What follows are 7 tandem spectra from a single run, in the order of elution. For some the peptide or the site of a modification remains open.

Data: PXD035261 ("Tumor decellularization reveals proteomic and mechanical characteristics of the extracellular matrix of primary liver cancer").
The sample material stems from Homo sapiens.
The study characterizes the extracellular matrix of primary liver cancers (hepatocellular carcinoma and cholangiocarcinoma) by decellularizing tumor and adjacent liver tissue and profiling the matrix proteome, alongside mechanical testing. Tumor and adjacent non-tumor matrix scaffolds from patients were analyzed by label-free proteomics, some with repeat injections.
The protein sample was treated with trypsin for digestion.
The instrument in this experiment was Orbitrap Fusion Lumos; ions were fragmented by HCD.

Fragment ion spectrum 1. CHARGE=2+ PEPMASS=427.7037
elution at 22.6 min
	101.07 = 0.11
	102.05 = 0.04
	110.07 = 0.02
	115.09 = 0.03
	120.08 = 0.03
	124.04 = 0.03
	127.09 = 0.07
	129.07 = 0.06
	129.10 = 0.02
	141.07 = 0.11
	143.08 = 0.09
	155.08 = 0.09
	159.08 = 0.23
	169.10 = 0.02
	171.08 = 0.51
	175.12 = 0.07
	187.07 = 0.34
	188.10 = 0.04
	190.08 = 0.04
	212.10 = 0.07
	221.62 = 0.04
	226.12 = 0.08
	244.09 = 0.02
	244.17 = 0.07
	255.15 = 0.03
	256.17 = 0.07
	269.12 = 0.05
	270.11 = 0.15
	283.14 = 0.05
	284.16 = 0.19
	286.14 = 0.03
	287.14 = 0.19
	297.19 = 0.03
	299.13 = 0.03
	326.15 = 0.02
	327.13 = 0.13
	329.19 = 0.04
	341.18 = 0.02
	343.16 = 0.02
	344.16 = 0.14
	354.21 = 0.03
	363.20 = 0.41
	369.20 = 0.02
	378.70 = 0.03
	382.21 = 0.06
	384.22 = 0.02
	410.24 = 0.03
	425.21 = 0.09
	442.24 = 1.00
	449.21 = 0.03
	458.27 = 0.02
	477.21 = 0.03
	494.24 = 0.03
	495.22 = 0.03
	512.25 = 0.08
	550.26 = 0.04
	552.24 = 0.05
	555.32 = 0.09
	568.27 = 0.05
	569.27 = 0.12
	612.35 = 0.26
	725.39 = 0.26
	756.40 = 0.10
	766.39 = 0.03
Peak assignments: 190.08 is y2 +NG | 287.14 is y3 +P | 344.16 is y4 +G | 512.25 is y6 +PA | 569.27 is y7 +G | 187.07 is b2 +GE | 286.14 is b3 +V | 343.16 is b4 +G | 568.27 is b7 +PAG | 269.12 is y3-H2O | 270.11 is y3-NH3 | 326.15 is y4-H2O | 327.13 is y4-NH3 | 495.22 is y6-NH3 | 552.24 is y7-NH3 | 550.26 is b7-H2O | 159.08 is a2 | 226.12 is GPA internal | 283.14 is GPAG internal | 102.05 is Imm-E
Call: GEVGPAGPNG [confident, 99%]
Precursor error: -0.2 ppm
Backbone bonds with an ion: 6 of 9
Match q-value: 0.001
Precursor neutral mass: 853.393 Da

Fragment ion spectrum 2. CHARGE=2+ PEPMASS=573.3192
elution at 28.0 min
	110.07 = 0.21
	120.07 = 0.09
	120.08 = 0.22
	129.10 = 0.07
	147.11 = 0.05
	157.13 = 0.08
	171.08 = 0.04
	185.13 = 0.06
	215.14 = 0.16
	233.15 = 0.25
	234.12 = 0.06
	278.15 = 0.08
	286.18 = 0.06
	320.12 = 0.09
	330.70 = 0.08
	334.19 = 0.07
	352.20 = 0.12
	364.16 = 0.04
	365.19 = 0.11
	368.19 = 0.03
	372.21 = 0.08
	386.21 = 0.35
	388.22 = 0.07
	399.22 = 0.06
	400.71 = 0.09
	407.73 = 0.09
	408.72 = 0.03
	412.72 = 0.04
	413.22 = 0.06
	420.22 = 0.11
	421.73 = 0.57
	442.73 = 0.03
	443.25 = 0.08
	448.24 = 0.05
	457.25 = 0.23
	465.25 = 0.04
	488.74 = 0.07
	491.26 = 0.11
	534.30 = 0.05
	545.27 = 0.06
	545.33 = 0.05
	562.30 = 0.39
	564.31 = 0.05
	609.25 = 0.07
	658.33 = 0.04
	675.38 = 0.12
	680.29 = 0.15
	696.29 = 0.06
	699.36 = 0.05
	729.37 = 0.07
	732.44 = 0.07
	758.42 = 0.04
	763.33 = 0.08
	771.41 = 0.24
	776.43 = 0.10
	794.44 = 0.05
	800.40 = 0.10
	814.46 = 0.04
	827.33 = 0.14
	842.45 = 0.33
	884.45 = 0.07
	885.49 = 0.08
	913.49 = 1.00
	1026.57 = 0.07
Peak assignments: 120.07 is y1 +T | 233.15 is y2 +L | 794.44 is y8 | 215.14 is b2 +IT | 352.20 is b3 +H | 771.41 is b7 | 386.21 is b7++ | 842.45 is b8 +A | 421.73 is b8++ | 913.49 is b9 +A | 457.25 is b9++ | 1026.57 is b10 +L | 286.18 is y3-H2O | 776.43 is y8-H2O | 334.19 is b3-H2O | 412.72 is b8-H2O++ | 413.22 is b8-NH3++ | 448.24 is b9-H2O++ | 814.46 is a8 | 885.49 is a9 | 564.31 is parent-H2O++ | 157.13 is AL-CO internal | 185.13 is AL internal | 368.19 is PQAA internal | 420.22 is PPPQ internal | 465.25 is PPQAA internal | 491.26 is PPPQA internal | 562.30 is PPPQAA internal | 110.07 is Imm-H
Call: ITHPPPQAALT [confident, 99%]
Precursor error: -0.2 ppm
Backbone bonds with an ion: 6 of 10
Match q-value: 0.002
Precursor neutral mass: 1144.624 Da

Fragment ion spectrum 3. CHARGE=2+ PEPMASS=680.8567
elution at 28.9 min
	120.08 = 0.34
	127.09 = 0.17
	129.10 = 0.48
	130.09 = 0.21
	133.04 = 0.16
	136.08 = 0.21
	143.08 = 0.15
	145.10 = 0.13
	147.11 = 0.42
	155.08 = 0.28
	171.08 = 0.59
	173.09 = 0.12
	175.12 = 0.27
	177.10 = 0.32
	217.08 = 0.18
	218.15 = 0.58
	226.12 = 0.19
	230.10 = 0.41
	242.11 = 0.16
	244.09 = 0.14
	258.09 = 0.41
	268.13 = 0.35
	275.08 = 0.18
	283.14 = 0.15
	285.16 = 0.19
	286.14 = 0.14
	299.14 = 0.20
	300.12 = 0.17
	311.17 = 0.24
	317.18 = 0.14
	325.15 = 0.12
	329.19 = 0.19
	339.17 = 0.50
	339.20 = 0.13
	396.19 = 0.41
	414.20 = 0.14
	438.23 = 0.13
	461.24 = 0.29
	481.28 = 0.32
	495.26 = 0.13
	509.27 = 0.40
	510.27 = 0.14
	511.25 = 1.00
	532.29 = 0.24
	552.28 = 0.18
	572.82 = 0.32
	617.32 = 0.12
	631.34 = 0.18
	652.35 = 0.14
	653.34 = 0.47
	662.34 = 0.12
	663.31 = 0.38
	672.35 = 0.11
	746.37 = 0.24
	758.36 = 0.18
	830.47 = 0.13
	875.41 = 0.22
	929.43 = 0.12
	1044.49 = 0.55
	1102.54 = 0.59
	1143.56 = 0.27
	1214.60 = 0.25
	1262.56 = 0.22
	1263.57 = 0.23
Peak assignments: 147.11 is y1 +K | 218.15 is y2 +A | 830.47 is y7 | 572.82 is y10++ +SNL | 217.08 is b2 +TD | 1044.49 is b9 | 1143.56 is b10 +V | 1214.60 is b11 +A | 129.10 is y1-H2O | 130.09 is y1-NH3 | 672.35 is parent-NH3++
Call: TDSNLDRIEVAK [likely, 70%]
Precursor neutral mass: 1359.699 Da

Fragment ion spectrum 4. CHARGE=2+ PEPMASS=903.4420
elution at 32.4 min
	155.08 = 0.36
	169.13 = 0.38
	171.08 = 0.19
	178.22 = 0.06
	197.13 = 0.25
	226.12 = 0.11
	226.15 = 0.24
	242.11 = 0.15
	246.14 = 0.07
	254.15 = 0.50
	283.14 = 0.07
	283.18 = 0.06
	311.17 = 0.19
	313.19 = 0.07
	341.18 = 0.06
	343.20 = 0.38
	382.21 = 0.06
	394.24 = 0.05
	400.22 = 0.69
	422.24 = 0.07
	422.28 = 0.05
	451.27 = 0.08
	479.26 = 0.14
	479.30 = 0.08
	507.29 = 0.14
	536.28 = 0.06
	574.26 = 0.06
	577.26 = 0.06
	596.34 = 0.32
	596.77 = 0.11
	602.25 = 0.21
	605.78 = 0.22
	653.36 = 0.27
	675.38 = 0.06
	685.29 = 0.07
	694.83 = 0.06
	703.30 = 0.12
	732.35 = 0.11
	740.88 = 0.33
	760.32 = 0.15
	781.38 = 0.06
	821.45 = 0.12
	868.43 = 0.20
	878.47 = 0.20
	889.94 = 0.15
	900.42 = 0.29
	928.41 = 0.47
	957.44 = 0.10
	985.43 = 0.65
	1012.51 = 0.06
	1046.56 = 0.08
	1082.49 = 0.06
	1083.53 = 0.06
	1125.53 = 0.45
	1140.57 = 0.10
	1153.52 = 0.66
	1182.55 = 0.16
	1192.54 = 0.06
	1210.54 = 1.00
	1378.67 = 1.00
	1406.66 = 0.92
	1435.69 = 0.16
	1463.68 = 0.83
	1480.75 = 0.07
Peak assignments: 246.14 is y3 +VGA | 343.20 is y4 +P | 400.22 is y5 +G | 596.34 is y7 +PV | 653.36 is y8 +G | 821.45 is y10 +PA | 878.47 is y11 +G | 1046.56 is y13 +PA | 602.25 is b6 | 703.30 is b7 +T | 760.32 is b8 +G | 928.41 is b10 +PA | 985.43 is b11 +G | 1082.49 is b12 +P | 1153.52 is b13 +A | 577.26 is b13++ | 1210.54 is b14 +G | 605.78 is b14++ | 1406.66 is b16 +PV | 1463.68 is b17 +G | 732.35 is b17++ | 685.29 is b7-H2O | 1192.54 is b14-H2O | 596.77 is b14-H2O++ | 694.83 is b16-H2O++ | 574.26 is a6 | 900.42 is a10 | 957.44 is a11 | 1125.53 is a13 | 1182.55 is a14 | 1378.67 is a16 | 1435.69 is a17 | 155.08 is GP internal | 169.13 is PV-CO internal | 197.13 is PV internal | 226.12 is GPA internal | 254.15 is GPV internal | 283.14 is GPAG internal | 311.17 is GPVG internal | 422.24 is PAGPV internal | 479.26 is PAGPVG internal | 507.29 is PVGPVG internal
Call: SGDRGETGPAGPAGPVGPVGA [confident, 99%]
Precursor error: -0.5 ppm
Backbone bonds with an ion: 11 of 20
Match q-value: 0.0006
Precursor neutral mass: 1804.869 Da

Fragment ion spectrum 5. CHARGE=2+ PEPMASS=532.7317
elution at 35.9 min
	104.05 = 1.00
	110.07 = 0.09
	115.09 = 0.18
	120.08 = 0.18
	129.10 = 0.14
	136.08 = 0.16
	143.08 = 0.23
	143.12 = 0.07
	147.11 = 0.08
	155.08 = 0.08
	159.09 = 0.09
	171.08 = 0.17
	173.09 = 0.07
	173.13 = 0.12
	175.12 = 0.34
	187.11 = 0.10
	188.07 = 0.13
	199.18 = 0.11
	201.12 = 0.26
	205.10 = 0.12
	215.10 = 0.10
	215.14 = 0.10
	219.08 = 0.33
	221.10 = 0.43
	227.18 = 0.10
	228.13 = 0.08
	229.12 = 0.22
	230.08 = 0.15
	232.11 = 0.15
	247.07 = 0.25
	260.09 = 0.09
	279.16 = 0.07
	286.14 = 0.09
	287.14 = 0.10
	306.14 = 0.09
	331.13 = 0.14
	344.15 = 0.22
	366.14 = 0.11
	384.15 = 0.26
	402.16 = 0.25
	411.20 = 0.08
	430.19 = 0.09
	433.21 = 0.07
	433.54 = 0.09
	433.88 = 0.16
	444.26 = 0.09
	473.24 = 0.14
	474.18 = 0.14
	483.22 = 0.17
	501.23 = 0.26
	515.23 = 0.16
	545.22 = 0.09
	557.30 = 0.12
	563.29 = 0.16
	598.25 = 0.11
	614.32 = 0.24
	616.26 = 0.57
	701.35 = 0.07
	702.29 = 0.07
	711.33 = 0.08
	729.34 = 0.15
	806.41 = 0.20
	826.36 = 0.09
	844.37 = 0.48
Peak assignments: 221.10 is y2 +MA | 143.08 is b2 +AA | 287.14 is b4 +GS | 402.16 is b5 +D | 501.23 is b6 +V | 616.26 is b7 +D | 729.34 is b8 +I | 844.37 is b9 +D | 384.15 is b5-H2O | 483.22 is b6-H2O | 598.25 is b7-H2O | 711.33 is b8-H2O | 826.36 is b9-H2O | 115.09 is a2 | 473.24 is a6 | 701.35 is a8 | 260.09 is GSD internal | 331.13 is AGSD internal | 344.15 is DID internal | 104.05 is Imm-M
Call: AAGSDVDIDMA [confident, 99%]
Precursor error: -0.3 ppm
Backbone bonds with an ion: 7 of 10
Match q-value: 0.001
Precursor neutral mass: 1063.449 Da

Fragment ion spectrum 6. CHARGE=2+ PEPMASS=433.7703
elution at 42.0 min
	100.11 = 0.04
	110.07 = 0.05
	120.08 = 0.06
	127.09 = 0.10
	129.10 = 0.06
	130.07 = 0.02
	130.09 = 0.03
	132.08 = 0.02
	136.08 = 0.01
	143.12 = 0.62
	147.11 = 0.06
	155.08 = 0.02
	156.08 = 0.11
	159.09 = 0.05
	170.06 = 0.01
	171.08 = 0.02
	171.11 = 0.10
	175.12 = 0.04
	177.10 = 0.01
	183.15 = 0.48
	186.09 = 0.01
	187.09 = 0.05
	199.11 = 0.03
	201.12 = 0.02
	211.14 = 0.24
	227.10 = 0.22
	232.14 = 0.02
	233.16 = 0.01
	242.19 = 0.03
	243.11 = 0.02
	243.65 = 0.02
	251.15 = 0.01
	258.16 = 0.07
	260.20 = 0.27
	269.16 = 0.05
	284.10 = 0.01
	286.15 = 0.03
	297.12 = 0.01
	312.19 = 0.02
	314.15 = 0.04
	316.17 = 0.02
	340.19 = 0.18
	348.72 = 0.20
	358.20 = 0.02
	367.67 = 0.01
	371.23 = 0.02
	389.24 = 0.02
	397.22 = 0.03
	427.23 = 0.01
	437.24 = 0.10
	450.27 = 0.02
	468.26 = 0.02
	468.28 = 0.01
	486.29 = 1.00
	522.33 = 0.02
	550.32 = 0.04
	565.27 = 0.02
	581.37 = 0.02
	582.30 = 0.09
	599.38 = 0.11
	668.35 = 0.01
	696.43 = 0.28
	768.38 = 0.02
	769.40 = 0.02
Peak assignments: 147.11 is y1 +K | 260.20 is y2 +I | 389.24 is y3 +E | 486.29 is y4 +P | 243.65 is y4++ | 599.38 is y5 +L | 696.43 is y6 +P | 348.72 is y6++ | 171.11 is b2 +GI | 129.10 is y1-H2O | 130.09 is y1-NH3 | 242.19 is y2-H2O | 371.23 is y3-H2O | 468.28 is y4-H2O | 581.37 is y5-H2O | 143.12 is a2 | 183.15 is IP-CO internal | 199.11 is PE-CO internal | 211.14 is IP internal | 227.10 is PE internal | 340.19 is LPE internal | 437.24 is PLPE internal | 550.32 is PLPEI internal
Call: GIPLPEIK [confident, 99%]
Precursor error: -1.4 ppm
Backbone bonds with an ion: 6 of 7
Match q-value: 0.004
Precursor neutral mass: 865.526 Da

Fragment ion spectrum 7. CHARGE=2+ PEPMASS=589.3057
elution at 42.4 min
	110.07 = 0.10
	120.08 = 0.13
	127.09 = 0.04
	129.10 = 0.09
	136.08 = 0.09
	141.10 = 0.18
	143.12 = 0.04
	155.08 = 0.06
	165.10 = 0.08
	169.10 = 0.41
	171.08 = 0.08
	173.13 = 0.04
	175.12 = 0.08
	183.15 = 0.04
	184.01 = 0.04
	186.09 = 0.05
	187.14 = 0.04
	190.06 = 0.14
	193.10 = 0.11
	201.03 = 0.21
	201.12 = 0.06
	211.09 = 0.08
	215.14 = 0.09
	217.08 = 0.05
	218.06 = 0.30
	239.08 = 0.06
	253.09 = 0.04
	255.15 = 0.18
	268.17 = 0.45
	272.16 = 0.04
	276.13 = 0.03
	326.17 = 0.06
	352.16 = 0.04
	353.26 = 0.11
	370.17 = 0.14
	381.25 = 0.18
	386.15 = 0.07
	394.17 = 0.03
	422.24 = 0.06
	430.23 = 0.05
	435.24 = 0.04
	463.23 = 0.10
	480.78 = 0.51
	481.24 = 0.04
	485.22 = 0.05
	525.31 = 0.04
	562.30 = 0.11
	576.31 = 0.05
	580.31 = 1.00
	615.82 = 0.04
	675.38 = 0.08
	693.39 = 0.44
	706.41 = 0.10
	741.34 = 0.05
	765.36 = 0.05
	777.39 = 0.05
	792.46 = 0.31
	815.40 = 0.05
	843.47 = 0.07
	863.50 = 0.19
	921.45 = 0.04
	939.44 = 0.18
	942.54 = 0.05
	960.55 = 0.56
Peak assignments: 255.15 is y2 +HV | 370.17 is y3 +D | 580.31 is y5 +PI | 693.39 is y6 +L | 792.46 is y7 +V | 863.50 is y8 +A | 960.55 is y9 +P | 480.78 is y9++ | 218.06 is b2 +GC[Carbamidomethyl] | 386.15 is b4 +PA | 485.22 is b5 +V | 352.16 is y3-H2O | 562.30 is y5-H2O | 675.38 is y6-H2O | 942.54 is y9-H2O | 190.06 is a2 | 141.10 is PA-CO internal | 169.10 is PA internal | 253.09 is DH internal | 268.17 is PAV internal | 326.17 is PID internal | 381.25 is PAVL internal | 463.23 is PIDH internal | 110.07 is Imm-H
Call: GC[Carbamidomethyl]PAVLPIDHV [confident, 99%]
Precursor error: +0.6 ppm
Backbone bonds with an ion: 7 of 10
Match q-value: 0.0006
Precursor neutral mass: 1176.597 Da